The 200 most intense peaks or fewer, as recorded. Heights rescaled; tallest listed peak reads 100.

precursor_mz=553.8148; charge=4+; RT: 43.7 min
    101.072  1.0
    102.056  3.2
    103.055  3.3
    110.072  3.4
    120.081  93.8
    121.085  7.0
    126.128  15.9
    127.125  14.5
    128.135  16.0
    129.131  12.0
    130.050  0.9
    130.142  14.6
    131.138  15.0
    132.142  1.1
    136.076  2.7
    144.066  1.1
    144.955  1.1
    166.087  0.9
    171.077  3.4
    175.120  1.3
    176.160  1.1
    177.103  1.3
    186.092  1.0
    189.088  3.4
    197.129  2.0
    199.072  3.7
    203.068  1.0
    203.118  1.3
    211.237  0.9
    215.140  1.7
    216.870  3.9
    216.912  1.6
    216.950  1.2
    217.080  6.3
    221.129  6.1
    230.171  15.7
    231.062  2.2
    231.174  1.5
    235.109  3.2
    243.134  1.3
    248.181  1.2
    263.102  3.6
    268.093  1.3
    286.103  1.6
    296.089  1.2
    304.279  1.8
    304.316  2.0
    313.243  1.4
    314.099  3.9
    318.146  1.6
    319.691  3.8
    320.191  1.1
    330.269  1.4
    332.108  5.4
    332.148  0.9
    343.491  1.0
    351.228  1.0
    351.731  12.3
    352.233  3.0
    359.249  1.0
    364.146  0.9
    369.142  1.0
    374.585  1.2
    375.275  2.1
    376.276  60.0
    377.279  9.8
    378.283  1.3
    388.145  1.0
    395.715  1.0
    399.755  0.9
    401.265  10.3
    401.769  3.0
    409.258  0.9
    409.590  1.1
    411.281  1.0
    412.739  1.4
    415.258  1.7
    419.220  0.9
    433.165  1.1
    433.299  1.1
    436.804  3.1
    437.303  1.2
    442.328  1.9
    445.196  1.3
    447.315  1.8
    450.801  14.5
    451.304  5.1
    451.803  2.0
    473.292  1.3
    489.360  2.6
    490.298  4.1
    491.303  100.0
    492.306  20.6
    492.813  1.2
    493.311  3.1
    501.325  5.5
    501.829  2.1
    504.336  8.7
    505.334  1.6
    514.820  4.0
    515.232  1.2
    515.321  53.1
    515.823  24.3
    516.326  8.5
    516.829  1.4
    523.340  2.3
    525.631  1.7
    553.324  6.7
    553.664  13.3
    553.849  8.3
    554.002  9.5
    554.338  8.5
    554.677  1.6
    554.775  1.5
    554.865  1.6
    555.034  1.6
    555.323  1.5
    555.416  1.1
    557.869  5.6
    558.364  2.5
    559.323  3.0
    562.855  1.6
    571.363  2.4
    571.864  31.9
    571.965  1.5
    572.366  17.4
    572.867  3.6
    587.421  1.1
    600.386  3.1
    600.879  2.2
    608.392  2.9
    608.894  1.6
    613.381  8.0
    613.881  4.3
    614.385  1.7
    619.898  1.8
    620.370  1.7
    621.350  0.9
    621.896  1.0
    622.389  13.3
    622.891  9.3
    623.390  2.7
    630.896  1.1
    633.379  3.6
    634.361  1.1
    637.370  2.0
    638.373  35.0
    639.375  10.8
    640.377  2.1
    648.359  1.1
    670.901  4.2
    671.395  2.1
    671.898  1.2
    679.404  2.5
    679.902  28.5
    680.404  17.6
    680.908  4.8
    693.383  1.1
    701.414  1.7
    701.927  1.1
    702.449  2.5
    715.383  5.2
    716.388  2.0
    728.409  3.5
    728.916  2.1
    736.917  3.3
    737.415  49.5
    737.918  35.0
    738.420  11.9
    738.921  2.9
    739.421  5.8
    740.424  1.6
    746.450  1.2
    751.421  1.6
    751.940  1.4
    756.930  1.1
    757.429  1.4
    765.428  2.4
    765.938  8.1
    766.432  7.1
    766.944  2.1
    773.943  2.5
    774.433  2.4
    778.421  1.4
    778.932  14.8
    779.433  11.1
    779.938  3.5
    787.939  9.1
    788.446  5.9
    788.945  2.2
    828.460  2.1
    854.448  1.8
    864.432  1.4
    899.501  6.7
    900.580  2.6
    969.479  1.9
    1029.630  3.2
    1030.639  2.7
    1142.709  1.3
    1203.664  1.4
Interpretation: [+229.1629]-K[+229.1629]DVVELTDDTFDK[+229.1629] (prob. 0.99)
Modified residues: a TMT 6/10/11-plex tag on the N-terminus, a TMT 6/10/11-plex tag on K1 and a TMT 6/10/11-plex tag on K13
Theoretical neutral mass: 2211.2243 Da
Precursor error: +2.6 ppm
Explained intensity: 77%
From protein: Protein disulfide-isomerase A6 (Pdia6, Q63081)
Protein positions: 160-172
Organism: Rattus norvegicus
Observed mass: 2211.230 Da
Peak identities:
y1: 376.276
y2: 491.303
y3: 638.373
y3^2: 319.691
y5: 854.448
y6: 969.479
b2: 702.449
b2^2: 351.731
b3^2: 401.265
b4^2: 450.801
b5: 1029.630
b5^2: 515.321
b6: 1142.709
b6^2: 571.864
b7^2: 622.389
b8^2: 679.902
b9^2: 737.415
b10^2: 787.939
y1-NH3: 359.249
y2-H2O: 473.292
y3-NH3: 621.350
b6-H2O^2: 562.855
b7-H2O^2: 613.381
b8-H2O^2: 670.901
b9-H2O^2: 728.409
b10-H2O^2: 778.932
int TD-CO: 189.088
int LT-H2O: 197.129
int TD-H2O: 199.072
int DD-CO: 203.068
int LT: 215.140
int TD: 217.080
int DD: 231.062
int FD-CO: 235.109
int EL: 243.134
int FD: 263.102
int TDD-H2O: 314.099
int TDD: 332.108
int LTDD: 445.196
imm E: 102.056
imm F: 120.081
whole tag: 230.171
tag reporter: 126.128
tag reporter: 127.125
tag reporter: 128.135
tag reporter: 129.131
tag reporter: 130.142
tag reporter: 131.138
imm F M+1: 121.085
tag reporter M+1: 132.142
whole tag M+1: 231.174
y3^2 M+1: 320.191
b2^2 M+1: 352.233
y1 M+1: 377.279
y1 M+2: 378.283
b3^2 M+1: 401.769
b4^2 M+1: 451.304
b4^2 M+2: 451.803
y2 M+1: 492.306
y2 M+2: 493.311
b5^2 M+1: 515.823
b5^2 M+2: 516.326
b5^2 M+3: 516.829
b6^2 M+1: 572.366
b6^2 M+2: 572.867
b7-H2O^2 M+1: 613.881
b7-H2O^2 M+2: 614.385
b7^2 M+1: 622.891
b7^2 M+2: 623.390
y3 M+1: 639.375
y3 M+2: 640.377
b8^2 M+1: 680.404
b8^2 M+2: 680.908
b9-H2O^2 M+1: 728.916
b9^2 M+1: 737.918
b9^2 M+2: 738.420
b9^2 M+3: 738.921
b10-H2O^2 M+1: 779.433
b10-H2O^2 M+2: 779.938
b10^2 M+1: 788.446
b10^2 M+2: 788.945
b5 M+1: 1030.639

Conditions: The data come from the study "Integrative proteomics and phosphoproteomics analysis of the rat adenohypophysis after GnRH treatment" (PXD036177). Sample origin: Rattus norvegicus. Experimental condition: material: adenohypophysis; multiplexed conditions: negative control and GnRH (gonadorelin) treated. Digestion protease: trypsin. MS2 spectra: HCD, acquired on Q Exactive HF.